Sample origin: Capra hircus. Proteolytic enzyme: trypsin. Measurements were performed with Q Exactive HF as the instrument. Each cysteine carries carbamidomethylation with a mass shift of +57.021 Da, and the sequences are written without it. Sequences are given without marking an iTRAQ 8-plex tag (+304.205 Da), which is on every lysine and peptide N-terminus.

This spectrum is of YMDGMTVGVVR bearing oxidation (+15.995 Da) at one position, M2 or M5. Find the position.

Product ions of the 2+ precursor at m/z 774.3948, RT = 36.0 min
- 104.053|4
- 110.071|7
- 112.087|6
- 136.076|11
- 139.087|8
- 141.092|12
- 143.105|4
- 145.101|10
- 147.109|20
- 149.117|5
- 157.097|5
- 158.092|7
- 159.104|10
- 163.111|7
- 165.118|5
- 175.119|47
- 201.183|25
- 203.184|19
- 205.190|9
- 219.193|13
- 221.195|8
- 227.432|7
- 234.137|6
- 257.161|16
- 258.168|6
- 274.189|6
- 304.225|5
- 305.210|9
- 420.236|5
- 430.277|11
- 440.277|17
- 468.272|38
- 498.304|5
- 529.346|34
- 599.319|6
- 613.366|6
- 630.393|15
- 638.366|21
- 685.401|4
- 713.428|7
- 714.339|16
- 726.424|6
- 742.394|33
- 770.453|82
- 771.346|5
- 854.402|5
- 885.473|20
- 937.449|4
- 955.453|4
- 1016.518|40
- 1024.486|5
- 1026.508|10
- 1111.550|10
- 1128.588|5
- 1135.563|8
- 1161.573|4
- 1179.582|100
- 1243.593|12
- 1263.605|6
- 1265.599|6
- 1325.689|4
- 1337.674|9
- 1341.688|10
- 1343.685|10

Take b2 at 599.319 and b3 at 714.339: this evidence fits M5 and not M2. M5 bears the modification, and the peptide is YMDGM(+15.99)TVGVVR.

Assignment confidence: 99%
Peak identities:
* 770.453 = y8-64
* 175.119 = y1
* 1016.518 = y10-64
* 468.272 = b1
* 529.346 = y5
* 742.394 = prec-64(2+)
* 885.473 = y9-64
* 440.277 = a1
* 257.161 = y2-17
* 714.339 = b3
* 630.393 = y6
* 136.076 = imm. Y
* 430.277 = y4
* 305.210 = intact tag
* 158.092 = y1-17
* 713.428 = y7-64
* 613.366 = y6-17
* 599.319 = b2
* 274.189 = y2
* 112.087 = imm. R-17
* 854.402 = b5-64
* 104.053 = imm. M
* 955.453 = b6-64